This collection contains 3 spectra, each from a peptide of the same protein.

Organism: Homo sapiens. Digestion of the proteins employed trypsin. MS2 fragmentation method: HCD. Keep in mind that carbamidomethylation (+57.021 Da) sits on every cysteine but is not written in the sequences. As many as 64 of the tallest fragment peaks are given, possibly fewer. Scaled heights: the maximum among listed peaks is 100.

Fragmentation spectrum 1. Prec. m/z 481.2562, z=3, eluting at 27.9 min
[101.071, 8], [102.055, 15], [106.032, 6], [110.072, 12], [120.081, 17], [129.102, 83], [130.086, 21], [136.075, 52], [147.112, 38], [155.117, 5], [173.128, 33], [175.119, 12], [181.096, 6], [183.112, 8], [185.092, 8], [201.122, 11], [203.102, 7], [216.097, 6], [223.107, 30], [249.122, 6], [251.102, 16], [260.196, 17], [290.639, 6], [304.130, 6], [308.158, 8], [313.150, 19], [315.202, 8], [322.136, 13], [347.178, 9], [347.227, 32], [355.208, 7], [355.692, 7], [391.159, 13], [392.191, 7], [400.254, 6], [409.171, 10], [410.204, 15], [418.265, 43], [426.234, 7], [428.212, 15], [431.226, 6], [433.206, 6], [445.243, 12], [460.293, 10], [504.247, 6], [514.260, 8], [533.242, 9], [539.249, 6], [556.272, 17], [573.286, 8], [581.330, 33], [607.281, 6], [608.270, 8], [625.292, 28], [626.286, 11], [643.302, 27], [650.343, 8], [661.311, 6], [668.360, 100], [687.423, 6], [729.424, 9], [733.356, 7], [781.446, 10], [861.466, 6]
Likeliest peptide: ETKSQSLSYASLK, 0.99
Peak labels: y6 (668.360), y1-H2O (129.102), immonium Y (136.075), y4 (418.265), y1 (147.112), y5 (581.330), y3 (347.227), int SY-CO (223.107), b6-H2O (643.302), y1-NH3 (130.086), y2 (260.196), b5-H2O (556.272), int SY (251.102), a1 (102.055), b4-H2O (428.212), int TKSQ (445.243), y4-NH3++ (201.122), y7 (781.446), int SYAS (409.171), immonium Q (101.071), y6-H2O (650.343), a2 (203.102), y8-NH3++ (426.234), b6 (661.311), b8++ (431.226), y4-H2O (400.254), int SQ (216.097)

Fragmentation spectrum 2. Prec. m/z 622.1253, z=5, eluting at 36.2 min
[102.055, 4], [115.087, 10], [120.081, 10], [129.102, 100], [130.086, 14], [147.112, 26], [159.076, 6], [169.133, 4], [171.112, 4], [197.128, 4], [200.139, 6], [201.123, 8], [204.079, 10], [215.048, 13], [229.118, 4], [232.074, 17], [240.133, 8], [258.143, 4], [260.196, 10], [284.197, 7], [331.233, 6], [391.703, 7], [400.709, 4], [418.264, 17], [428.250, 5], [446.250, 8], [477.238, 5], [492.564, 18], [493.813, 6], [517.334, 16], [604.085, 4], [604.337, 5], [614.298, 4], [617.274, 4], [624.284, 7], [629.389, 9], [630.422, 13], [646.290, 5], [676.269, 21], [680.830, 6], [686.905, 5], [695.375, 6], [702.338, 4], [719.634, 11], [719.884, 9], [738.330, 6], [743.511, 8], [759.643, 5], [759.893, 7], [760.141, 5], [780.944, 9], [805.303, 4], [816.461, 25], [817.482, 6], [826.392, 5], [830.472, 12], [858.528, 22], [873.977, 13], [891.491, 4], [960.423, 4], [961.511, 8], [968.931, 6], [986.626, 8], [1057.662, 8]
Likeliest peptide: ACSNKDEKGEKIN(deam)ASTDSLAKDLIVSALK, 0.99
Peak labels: y1-H2O (129.102), y1 (147.112), y16++ (816.461), y8 (858.528), b6 (676.269), b13+++ (492.564), y4 (418.264), b2 (232.074), y5 (517.334), y1-NH3 (130.086), y17++ (873.977), y6 (630.422), y2 (260.196), a2 (204.079), y15++ (780.944), y12++ (629.389), y4-NH3++ (201.123), y10 (1057.662), y9 (986.626), int EK-H2O (240.133), y7 (743.511), b11++ (624.284), int AK (200.139), y3 (331.233), int AS (159.076), y9++ (493.813), b18++ (968.931), b12++ (680.830), y13++ (686.905), int GEKI (428.250), b18+++ (646.290), b23+++ (826.392), int EK (258.143), int IN(deam) (229.118), b18-NH3++ (960.423), b7 (805.303), immonium E (102.055), b17+++ (617.274)

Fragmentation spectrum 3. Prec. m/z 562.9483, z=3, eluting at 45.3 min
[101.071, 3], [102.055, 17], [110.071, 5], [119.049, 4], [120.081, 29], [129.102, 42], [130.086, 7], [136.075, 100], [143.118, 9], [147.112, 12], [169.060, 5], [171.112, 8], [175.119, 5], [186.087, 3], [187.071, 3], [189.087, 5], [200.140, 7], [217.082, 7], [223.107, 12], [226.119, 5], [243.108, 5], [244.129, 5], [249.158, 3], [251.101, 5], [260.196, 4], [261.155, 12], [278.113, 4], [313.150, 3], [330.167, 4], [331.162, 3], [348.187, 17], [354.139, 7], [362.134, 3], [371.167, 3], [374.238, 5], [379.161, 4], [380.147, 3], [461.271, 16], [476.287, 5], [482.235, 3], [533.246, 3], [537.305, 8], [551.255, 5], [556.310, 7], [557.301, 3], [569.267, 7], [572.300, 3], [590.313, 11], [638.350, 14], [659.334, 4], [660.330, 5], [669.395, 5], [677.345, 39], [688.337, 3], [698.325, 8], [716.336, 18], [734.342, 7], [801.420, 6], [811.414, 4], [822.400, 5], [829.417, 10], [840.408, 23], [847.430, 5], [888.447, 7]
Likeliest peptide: EGGQKSFLYSELSNK, 0.99
Peak labels: immonium Y (136.075), y1-H2O (129.102), y6 (677.345), immonium F (120.081), y7 (840.408), b7-H2O (716.336), y3 (348.187), a1 (102.055), y4 (461.271), int YS-CO (223.107), y1 (147.112), y2 (261.155), y5 (590.313), b8-H2O (829.417), int SE (217.082), b6-H2O (569.267), b7 (734.342), y1-NH3 (130.086), b4-H2O (354.139), int SE-CO (189.087), b8 (847.430), int YS (251.101), y2-NH3 (244.129), int KSFL (476.287), b2-H2O (169.060), int GGQ (243.108), y7-H2O (822.400), int SEL (330.167), y6-H2O (659.334), b2 (187.071), y5-H2O (572.300), b5-H2O (482.235), int YSE-H2O (362.134), immonium Q (101.071), int GQ (186.087), y3-NH3 (331.162), int YSE (380.147)

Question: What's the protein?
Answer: A-kinase anchor protein 4 (AKAP4, Q5JQC9).

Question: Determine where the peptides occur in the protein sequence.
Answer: EGGQKSFLYSELSNK (295-309), ETKSQSLSYASLK (440-452), ACSNKDEKGEKINASTDSLAKDLIVSALK (522-550).

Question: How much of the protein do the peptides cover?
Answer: The coverage comes to 57 of 854 residues, or 7%.